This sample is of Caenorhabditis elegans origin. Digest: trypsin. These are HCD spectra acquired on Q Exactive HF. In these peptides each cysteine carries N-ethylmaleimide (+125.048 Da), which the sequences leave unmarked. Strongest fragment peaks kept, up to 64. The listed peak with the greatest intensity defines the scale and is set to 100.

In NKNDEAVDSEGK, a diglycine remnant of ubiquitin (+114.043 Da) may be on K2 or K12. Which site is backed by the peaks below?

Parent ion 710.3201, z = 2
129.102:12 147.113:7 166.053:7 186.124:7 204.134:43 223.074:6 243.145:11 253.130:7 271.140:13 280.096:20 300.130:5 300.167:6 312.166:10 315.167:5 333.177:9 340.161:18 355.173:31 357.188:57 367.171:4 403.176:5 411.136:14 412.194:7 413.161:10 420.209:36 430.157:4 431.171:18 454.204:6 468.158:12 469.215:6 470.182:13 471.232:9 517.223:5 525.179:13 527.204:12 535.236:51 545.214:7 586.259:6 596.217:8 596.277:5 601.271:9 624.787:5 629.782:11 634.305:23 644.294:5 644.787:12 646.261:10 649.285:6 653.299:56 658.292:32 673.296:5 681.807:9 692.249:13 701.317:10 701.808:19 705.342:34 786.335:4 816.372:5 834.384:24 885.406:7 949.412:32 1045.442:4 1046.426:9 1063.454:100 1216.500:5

The site of modification is K2; the peptide is NK(gg)NDEAVDSEGK. ion(s): y2 at 204.134, y4 at 420.209 and y5 at 535.236 | fits: K2 | does not fit: K12.

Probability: 0.99
Labelled peaks: 129.10: y1-H2O, 147.11: y1, 186.12: y2-H2O, 204.13: y2, 315.17: y3-H2O, 333.18: y3, 340.16: b2-NH3, 357.19: b2, 420.21: y4, 430.16: internal-NDEA, 454.20: b3-NH3, 471.23: b3, 517.22: y5-H2O, 535.24: y5, 586.26: b4, 634.31: y6, 644.29: y11-H2O++, 644.79: y11-NH3++, 653.30: y11++, 701.32: parent-H2O++, 701.81: parent-NH3++, 705.34: y7, 786.34: b6, 816.37: y8-H2O, 834.38: y8, 885.41: b7, 949.41: y9, 1045.44: y10-H2O, 1046.43: y10-NH3, 1063.45: y10, 1216.50: b10